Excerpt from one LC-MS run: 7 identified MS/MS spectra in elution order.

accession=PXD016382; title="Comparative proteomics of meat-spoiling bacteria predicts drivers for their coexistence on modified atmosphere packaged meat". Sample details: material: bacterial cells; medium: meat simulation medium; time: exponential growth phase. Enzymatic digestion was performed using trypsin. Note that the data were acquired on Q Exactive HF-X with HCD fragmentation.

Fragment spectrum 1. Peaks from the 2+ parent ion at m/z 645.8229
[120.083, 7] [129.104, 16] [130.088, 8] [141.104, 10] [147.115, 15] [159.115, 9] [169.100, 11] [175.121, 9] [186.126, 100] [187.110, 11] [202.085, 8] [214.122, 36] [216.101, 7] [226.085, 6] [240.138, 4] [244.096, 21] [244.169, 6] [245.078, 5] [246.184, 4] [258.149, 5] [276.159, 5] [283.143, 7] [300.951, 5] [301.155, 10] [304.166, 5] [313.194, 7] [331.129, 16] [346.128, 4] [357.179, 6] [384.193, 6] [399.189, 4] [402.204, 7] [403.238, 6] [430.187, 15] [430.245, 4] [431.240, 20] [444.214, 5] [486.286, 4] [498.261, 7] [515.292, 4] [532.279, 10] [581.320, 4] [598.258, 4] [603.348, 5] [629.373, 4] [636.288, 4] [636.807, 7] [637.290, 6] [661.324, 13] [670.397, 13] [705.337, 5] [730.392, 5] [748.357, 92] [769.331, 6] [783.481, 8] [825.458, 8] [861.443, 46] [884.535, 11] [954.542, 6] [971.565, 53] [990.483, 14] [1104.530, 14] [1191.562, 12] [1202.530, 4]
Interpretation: VSNEISEEVER (confidence 0.99)
Calculated mass: 1289.6099 Da
Share of listed intensity explained: 38%
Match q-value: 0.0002
Protein: N5-carboxyaminoimidazole ribonucleotide synthase (purK, A0AAW9K4F7)
Position in protein: 227-237
Taxon: Carnobacterium maltaromaticum
Labelled peaks:
- 159.115: a2
- 169.100: b2-18
- 175.121: y1
- 187.110: b2
- 283.143: b3-18
- 301.155: b3
- 304.166: y2
- 331.129: int SNE
- 346.128: int SEE
- 357.179: int NEI
- 403.238: y3
- 444.214: int SNEI
- 532.279: y4
- 661.324: y5
- 748.357: y6
- 861.443: y7
- 990.483: y8
- 1104.530: y9
- 1191.562: y10

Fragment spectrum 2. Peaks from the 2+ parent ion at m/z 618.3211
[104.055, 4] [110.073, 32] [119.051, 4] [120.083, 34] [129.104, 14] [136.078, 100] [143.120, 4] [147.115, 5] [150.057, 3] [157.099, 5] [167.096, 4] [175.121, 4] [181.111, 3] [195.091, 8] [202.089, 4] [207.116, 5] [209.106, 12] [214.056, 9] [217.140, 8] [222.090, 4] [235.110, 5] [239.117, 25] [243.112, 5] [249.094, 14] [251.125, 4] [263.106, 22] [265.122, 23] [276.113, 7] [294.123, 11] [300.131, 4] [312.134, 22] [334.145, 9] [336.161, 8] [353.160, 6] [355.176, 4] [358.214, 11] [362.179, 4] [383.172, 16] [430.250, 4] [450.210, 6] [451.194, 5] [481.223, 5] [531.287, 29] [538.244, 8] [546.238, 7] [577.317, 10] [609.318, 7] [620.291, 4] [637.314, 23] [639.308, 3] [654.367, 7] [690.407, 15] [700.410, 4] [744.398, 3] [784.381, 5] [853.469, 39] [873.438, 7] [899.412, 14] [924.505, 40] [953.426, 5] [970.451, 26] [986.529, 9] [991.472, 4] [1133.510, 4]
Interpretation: SSHAYLFTGPR (confidence 0.99)
Calculated mass: 1234.6095 Da
Share of listed intensity explained: 53%
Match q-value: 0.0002
Protein: DNA-directed DNA polymerase (dnaX, A0AAW9KB33)
Position in protein: 37-47
Taxon: Carnobacterium maltaromaticum
Labelled peaks:
- 110.073: immonium H
- 120.083: immonium F
- 136.078: immonium Y
- 175.121: y1
- 181.111: int HA-28
- 207.116: int AY-28
- 209.106: int HA
- 235.110: int AY
- 294.123: b3-18
- 312.134: b3
- 355.176: a4
- 383.172: b4
- 430.250: y4
- 531.287: y9^2+
- 546.238: b5
- 577.317: y5
- 609.318: precursor-18^2+
- 690.407: y6
- 853.469: y7
- 924.505: y8
Probable co-eluting peptide: TM(+15.99)IELDGTPNK, charge 2, m/z 617.81; its peaks: y1 147.115, b2 249.094, y3 358.214, b3 362.179, y7 744.398, y8 873.438, y9 986.529

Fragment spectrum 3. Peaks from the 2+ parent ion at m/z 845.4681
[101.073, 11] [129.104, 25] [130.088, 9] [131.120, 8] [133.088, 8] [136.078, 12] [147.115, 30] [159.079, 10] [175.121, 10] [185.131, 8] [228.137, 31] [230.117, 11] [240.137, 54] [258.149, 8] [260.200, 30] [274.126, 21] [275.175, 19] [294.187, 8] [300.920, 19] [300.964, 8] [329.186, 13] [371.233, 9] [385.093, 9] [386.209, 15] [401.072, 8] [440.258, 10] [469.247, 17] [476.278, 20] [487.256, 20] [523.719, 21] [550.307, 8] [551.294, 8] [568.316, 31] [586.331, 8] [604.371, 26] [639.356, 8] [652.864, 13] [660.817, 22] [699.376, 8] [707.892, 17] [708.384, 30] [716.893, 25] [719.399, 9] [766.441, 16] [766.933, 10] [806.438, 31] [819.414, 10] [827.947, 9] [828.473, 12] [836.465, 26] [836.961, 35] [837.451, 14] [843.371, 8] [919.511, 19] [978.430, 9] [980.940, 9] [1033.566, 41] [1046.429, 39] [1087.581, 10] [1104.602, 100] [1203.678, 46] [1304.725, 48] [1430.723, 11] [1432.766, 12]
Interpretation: GTVQTVANLSDKSELK (confidence 0.99)
Calculated mass: 1688.8945 Da
Share of listed intensity explained: 72%
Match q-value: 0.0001
Protein: S41 family peptidase (RAK27_17835, A0AAW9JUJ5)
Position in protein: 351-366
Taxon: Carnobacterium maltaromaticum
Labelled peaks:
- 101.073: immonium Q
- 129.104: y1-18
- 130.088: y1-17
- 147.115: y1
- 159.079: b2
- 228.137: int VQ
- 230.117: int QT
- 240.137: b3-18
- 258.149: b3
- 260.200: y2
- 329.186: int TVQ
- 371.233: y3-18
- 386.209: b4
- 469.247: b5-18
- 476.278: y4
- 487.256: b5
- 568.316: b6-18
- 586.331: b6
- 604.371: y5
- 639.356: b7-18
- 652.864: y12^2+
- 707.892: y13-18^2+
- 708.384: y13-17^2+
- 716.893: y13^2+
- 719.399: y6
- 766.441: y14^2+
- 806.438: y7
- 836.465: precursor-18^2+
- 836.961: precursor-17^2+
- 919.511: y8
- 1033.566: y9
- 1087.581: y10-17
- 1104.602: y10
- 1203.678: y11
- 1304.725: y12
- 1430.723: b14
- 1432.766: y13

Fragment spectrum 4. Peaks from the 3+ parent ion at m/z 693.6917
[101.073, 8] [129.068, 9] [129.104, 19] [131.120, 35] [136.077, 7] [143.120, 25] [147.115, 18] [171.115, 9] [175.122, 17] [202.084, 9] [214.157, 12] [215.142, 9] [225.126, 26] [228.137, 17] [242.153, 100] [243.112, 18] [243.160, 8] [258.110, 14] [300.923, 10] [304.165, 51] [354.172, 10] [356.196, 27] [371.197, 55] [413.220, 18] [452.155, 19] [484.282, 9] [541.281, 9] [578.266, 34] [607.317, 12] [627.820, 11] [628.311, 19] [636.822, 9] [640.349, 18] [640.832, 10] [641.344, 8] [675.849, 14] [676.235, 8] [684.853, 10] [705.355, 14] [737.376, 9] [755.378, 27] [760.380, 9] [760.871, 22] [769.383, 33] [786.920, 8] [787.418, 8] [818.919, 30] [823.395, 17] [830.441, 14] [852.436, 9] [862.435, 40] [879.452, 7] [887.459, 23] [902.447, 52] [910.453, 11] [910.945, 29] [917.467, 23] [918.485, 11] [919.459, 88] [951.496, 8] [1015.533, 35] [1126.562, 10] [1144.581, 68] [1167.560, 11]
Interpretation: AGINSVQELTDKSEAEM(+15.99)IK (confidence 0.99)
Calculated mass: 2078.0202 Da
Share of listed intensity explained: 52%
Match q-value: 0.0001
Labelled peaks:
- 101.073: a2
- 129.068: b2
- 129.104: y1-18
- 143.120: int GI-28
- 147.115: y1
- 171.115: int GI
- 202.084: int NS
- 214.157: a3
- 215.142: int LT
- 228.137: int IN
- 242.153: b3
- 258.110: int QE
- 304.165: y5^2+
- 356.196: b4
- 607.317: y5
- 640.832: y11^2+
- 705.355: y12^2+
- 760.380: y13-18^2+
- 760.871: y13-17^2+
- 769.383: y13^2+
- 786.920: y14-64^2+
- 787.418: y14-64^2+ isotope
- 818.919: y14^2+
- 823.395: y7
- 830.441: y15-64^2+
- 862.435: y15^2+
- 887.459: y16-64^2+
- 910.453: y16-18^2+
- 910.945: y16-17^2+
- 919.459: y16^2+
- 951.496: y8
Probable co-eluting peptide: LQELFDVQHEK, charge 2, m/z 693.37; its peaks: b3 371.197, y3 413.220, b4 484.282, y4 541.281, y5 640.349, y6 755.378, y7 902.447, y8 1015.533, y9 1144.581

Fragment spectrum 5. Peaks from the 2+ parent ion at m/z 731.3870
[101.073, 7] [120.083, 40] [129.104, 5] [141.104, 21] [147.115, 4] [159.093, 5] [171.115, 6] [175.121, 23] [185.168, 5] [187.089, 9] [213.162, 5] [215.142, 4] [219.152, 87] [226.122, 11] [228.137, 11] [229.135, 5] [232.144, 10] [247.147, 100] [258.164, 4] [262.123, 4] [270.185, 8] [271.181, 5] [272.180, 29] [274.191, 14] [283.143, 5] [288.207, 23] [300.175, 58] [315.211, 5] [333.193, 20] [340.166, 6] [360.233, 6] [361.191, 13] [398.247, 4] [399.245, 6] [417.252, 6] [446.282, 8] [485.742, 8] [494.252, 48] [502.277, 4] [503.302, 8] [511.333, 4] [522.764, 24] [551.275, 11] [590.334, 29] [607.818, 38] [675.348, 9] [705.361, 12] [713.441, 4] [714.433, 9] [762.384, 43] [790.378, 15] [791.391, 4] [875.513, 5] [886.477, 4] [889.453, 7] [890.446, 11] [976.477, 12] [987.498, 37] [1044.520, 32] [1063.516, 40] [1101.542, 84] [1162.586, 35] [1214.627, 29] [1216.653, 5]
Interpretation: LWVSSVDAQSDVR (confidence 0.90)
Calculated mass: 1460.7260 Da
Share of listed intensity explained: 22%
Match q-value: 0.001
Protein: Isoleucine--tRNA ligase (ileS, A0AAW9KAK8)
Position in protein: 618-630
Taxon: Carnobacterium maltaromaticum
Labelled peaks:
- 101.073: immonium Q
- 159.093: immonium W
- 175.121: y1
- 272.180: a2
- 274.191: y2
- 300.175: b2
- 399.245: b3
- 675.348: y6
- 790.378: y7
- 889.453: y8
- 976.477: y9
- 1063.516: y10
- 1162.586: y11
Probable co-eluting peptide: FVIGGPQGDSGLTGR, charge 2, m/z 730.88; its peaks: y2 232.144, b2 247.147, y3 333.193, b3 360.233, b4 417.252, y5 503.302, y6 590.334, y7 705.361, y8 762.384, y9 890.446, y10 987.498, y11 1044.520, y12 1101.542, y13 1214.627

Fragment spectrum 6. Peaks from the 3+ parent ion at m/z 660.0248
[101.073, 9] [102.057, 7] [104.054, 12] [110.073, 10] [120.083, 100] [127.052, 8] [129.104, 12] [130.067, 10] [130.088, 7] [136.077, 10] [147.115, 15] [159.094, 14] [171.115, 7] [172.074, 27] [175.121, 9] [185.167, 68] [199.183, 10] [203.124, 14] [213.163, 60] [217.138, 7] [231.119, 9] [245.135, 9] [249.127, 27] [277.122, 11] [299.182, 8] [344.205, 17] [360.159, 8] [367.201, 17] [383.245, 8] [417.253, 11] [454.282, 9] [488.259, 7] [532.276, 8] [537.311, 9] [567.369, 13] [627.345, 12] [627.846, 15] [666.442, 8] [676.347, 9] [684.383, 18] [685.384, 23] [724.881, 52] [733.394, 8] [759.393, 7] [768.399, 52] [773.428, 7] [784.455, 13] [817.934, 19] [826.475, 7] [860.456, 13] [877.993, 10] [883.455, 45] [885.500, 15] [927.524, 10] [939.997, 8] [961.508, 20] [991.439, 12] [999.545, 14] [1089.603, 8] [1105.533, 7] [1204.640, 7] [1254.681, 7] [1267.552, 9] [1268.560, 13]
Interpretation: VLMVSPFDKTSLQDIER (confidence 0.99)
Calculated mass: 1977.0241 Da
Share of listed intensity explained: 59%
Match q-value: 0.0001
Protein: Ribosome-recycling factor (frr, A0AAW9K1A7)
Position in protein: 64-80
Taxon: Carnobacterium maltaromaticum
Labelled peaks:
- 101.073: immonium Q
- 102.057: immonium E
- 104.054: immonium M
- 120.083: immonium F
- 175.121: y1
- 185.167: a2
- 203.124: int MV-28
- 213.163: b2
- 217.138: int LM-28
- 231.119: int MV
- 245.135: int LM
- 344.205: b3
- 360.159: int PFD
- 417.253: y3
- 488.259: int PFDK
- 532.276: y4
- 724.881: y12^2+
- 759.393: y13-18^2+
- 768.399: y13^2+
- 773.428: y6
- 817.934: y14^2+
- 860.456: y7
- 883.455: y15^2+
- 939.997: y16^2+
- 961.508: y8
- 999.545: b9-18
- 1089.603: y9
- 1204.640: y10
Probable co-eluting peptide: FEDFRQEWEIPTQTC(+57.02)VLAHVK, charge 4, m/z 659.09; its peaks: y1 147.115, b2 277.122, y3 383.245, y4 454.282, y5 567.369, y6 666.442, y7 826.475, y8 927.524, b9 1267.552

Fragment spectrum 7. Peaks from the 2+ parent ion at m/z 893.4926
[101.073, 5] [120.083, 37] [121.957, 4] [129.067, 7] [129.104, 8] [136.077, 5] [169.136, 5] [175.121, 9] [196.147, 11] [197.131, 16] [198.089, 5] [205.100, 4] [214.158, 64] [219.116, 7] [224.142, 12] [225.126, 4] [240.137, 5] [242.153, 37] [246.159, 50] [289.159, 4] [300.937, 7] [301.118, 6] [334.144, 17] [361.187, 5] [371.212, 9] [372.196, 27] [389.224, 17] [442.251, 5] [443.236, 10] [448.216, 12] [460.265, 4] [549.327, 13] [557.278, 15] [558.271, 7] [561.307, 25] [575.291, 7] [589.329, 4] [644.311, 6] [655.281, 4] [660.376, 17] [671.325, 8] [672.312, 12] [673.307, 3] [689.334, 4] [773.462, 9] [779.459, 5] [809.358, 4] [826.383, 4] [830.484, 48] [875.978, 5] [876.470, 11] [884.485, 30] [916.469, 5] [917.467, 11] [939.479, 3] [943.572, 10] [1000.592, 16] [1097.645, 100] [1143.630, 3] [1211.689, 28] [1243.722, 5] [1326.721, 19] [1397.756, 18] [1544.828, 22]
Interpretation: QIFADNPGLGLVLSDAR (confidence 0.99)
Calculated mass: 1784.9421 Da
Share of listed intensity explained: 81%
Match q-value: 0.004
Protein: ATP synthase subunit delta (atpH, A0AAW9K4M0)
Position in protein: 38-54
Taxon: Carnobacterium maltaromaticum
Labelled peaks:
- 101.073: a1
- 120.083: immonium F
- 175.121: y1
- 214.158: a2
- 219.116: int FA
- 224.142: b2-18
- 225.126: b2-17
- 242.153: b2
- 246.159: y2
- 301.118: int ADN
- 334.144: int FAD
- 361.187: y3
- 371.212: b3-18
- 372.196: b3-17
- 389.224: b3
- 442.251: b4-18
- 443.236: b4-17
- 460.265: b4
- 549.327: y11^2+
- 557.278: b5-18
- 561.307: y5
- 575.291: b5
- 660.376: y6
- 671.325: b6-18
- 672.312: b6-17
- 689.334: b6
- 773.462: y7
- 826.383: b8-17
- 830.484: y8
- 884.485: precursor-18^2+
- 943.572: y9
- 1000.592: y10
- 1097.645: y11
- 1211.689: y12
- 1326.721: y13
- 1397.756: y14
- 1544.828: y15